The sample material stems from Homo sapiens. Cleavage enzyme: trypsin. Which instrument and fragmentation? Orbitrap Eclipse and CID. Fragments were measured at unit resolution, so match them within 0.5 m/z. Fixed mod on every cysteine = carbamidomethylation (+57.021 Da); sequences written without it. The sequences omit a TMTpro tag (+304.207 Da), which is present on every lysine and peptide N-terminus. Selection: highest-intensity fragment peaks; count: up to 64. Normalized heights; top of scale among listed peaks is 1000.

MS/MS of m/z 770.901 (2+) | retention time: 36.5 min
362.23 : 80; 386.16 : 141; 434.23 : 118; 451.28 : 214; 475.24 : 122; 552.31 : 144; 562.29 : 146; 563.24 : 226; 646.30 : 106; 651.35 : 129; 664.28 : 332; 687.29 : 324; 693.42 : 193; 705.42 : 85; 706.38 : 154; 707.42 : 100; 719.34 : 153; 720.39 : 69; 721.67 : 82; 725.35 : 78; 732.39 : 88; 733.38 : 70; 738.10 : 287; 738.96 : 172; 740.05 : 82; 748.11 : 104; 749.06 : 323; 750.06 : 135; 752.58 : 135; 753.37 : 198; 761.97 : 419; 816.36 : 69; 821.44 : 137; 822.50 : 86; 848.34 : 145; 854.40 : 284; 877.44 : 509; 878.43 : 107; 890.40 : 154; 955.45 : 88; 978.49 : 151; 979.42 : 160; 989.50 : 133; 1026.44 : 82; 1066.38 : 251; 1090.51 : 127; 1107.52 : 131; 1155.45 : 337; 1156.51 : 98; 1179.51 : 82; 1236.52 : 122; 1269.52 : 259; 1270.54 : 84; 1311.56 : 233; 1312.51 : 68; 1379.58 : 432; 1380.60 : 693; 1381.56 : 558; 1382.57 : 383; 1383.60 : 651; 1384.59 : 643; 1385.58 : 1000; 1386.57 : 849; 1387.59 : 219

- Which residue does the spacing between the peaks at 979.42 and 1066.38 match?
  The spacing of 86.96 matches serine (S), whose residue mass is 87.03.

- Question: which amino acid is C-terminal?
  Arginine, written R.

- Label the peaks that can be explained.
  386.16,y3
687.29,y6
816.36,y7
979.42,y8
1066.38,y9
1179.51,y10
362.23,b1
475.24,b2
562.29,b3
725.35,b4
854.40,b5
955.45,b6
1026.44,b7
1155.45,b8
1269.52,b9
761.97,p-18(2+)
1156.51,b8+i
1270.54,b9+i

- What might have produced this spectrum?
  GLSYETAENPR
Conf.: confident

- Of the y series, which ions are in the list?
  y3, y6, y7, y8, y9 and y10.

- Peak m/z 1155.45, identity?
  m/z 1155.45 is assigned as b8, that is, the first 8 residues (GLSYETAE), charge 1+.

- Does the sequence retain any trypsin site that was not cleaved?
  No missed cleavages.